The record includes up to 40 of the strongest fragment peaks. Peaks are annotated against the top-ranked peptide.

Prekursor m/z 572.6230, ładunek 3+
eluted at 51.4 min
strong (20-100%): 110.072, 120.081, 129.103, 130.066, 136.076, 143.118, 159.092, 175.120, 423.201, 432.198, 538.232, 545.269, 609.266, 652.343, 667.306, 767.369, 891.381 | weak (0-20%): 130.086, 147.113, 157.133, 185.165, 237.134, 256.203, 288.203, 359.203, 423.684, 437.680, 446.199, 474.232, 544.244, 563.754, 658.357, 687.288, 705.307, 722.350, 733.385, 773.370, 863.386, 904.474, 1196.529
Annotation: 175.120 is y1 +R, 288.203 is y2 +I, 652.343 is y5 +SYN, 767.369 is y6 +D, 1196.529 is y9 +ENW, 667.306 is y10^2 +H, 773.370 is y12^2 +IV, 143.118 is a1, 256.203 is a2, 110.072 is Imm-H, 136.076 is Imm-Y, 159.092 is Imm-W
Likeliest peptide: (cam)-IIVHENWDSYNIR, leaning, 75%; alternatively IIVH(cam)ENWDSYNIR, doubtful, 5%; alternatively another sequence or form, doubtful, 20%
The site of the modification is ambiguous.
From protein: pancreatic elastase II (ela2, F1Q5I4)
Residues: 104-116
Organism: Danio rerio
Observed mass: 1714.847 Da

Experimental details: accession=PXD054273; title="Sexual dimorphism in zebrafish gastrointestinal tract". The sample material stems from Danio rerio. Experimental condition: material: gastrointestinal tract. Proteins were subjected to digestion with trypsin. The peptide ions were fragmented by HCD; the mass spectrometer was Q Exactive HF.